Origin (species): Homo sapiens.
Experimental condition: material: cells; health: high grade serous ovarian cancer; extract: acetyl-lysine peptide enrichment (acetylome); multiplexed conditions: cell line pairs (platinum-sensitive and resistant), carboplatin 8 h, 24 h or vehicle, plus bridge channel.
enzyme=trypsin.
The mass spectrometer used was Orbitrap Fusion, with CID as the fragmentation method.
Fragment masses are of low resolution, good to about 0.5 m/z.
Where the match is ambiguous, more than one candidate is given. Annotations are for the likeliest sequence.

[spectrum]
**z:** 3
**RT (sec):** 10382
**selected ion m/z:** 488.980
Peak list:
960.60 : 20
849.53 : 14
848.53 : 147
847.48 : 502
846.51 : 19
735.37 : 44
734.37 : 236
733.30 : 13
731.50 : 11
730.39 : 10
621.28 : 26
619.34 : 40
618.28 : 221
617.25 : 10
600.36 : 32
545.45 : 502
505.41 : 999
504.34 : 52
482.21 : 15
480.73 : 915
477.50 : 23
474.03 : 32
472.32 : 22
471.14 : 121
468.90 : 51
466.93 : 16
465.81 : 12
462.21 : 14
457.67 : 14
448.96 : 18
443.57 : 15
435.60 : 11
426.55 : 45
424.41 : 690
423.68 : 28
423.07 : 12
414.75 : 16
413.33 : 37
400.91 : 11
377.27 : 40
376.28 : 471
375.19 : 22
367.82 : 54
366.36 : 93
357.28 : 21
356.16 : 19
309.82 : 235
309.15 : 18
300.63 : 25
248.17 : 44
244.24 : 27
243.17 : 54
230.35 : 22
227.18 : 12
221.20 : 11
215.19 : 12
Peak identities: [(376.28, "y1 +K[TMT6plex]"), (505.41, "y2 +E"), (618.28, "y3 +L"), (309.82, "y3 2+"), (366.36, "y4 2+ +L"), (621.28, "b3 +[TMT6plex]-LFM"), (734.37, "b4 +L"), (367.82, "b4 2+"), (847.48, "b5 +L"), (424.41, "b5 2+"), (960.60, "b6 +L"), (480.73, "b6 2+"), (545.45, "b7 2+ +E"), (600.36, "y3-H2O"), (357.28, "y4-H2O 2+"), (377.27, "y1 M+1"), (619.34, "y3 M+1"), (735.37, "b4 M+1"), (848.53, "b5 M+1")]
Candidate: [TMT6plex]-LFMLLLEK[TMT6plex] [99%]
PTMs: a TMT 6/10/11-plex tag on the N-terminus and a TMT 6/10/11-plex tag on K8
Elemental formula: C65[13C]8H123N11[15N]2O15S
Theoretical neutral mass: 1463.9191 Da
Matched intensity: 85%
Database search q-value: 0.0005
Protein: DNA damage-binding protein 1 (DDB1, Q16531)
Neutral mass: 1463.918 Da